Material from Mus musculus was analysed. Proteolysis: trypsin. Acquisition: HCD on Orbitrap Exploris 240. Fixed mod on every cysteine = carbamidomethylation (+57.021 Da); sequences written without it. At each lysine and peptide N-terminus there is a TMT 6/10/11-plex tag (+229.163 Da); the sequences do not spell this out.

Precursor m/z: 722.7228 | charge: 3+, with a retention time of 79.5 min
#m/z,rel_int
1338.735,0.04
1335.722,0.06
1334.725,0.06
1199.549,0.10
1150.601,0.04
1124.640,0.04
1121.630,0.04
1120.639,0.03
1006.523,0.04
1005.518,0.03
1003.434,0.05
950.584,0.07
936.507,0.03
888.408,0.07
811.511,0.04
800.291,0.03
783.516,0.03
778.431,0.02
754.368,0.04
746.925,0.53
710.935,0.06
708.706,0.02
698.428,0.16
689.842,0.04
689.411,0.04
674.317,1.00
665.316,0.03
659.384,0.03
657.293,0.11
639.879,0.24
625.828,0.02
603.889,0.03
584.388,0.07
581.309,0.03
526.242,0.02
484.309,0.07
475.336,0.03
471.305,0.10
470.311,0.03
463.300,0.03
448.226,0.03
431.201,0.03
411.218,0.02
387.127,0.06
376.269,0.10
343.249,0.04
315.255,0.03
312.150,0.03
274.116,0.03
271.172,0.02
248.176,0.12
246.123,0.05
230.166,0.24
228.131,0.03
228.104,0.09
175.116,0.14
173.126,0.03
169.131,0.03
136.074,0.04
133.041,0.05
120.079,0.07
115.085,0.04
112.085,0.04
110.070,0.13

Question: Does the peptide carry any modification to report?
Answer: No reportable modification.

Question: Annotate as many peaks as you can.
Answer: [(175.116, "y1"), (448.226, "y3"), (674.317, "y5"), (888.408, "y7"), (1003.434, "y8"), (1199.549, "y10"), (343.249, "b1"), (471.305, "b2"), (584.388, "b3"), (698.428, "b4"), (811.511, "b5"), (484.309, "b6 2+"), (639.879, "b9 2+"), (689.411, "b10 2+"), (746.925, "b11 2+"), (271.172, "y2-NH3"), (431.201, "y3-NH3"), (657.293, "y5-NH3"), (950.584, "b6-NH3"), (315.255, "a1"), (783.516, "a5"), (228.131, "LN internal"), (246.123, "CL-CO internal"), (274.116, "CL internal"), (312.150, "PVD internal"), (387.127, "PEC internal"), (411.218, "PVDV internal"), (526.242, "PVDVD internal"), (112.085, "imm. R-NH3"), (133.041, "imm. C(cam)"), (230.166, "tag ion")]

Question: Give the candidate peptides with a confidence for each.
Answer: LQLNLRPVDVDPECLR 0.99

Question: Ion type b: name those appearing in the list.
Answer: b1, b2, b3, b4, b5, b6, b9, b10 and b11.

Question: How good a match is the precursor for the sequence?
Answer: The computed m/z is 722.7349; the error is therefore -16.8 ppm.

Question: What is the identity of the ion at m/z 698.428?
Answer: The peak at m/z 698.428 comes from b4, that is, the first 4 residues (LQLN), charge 1+.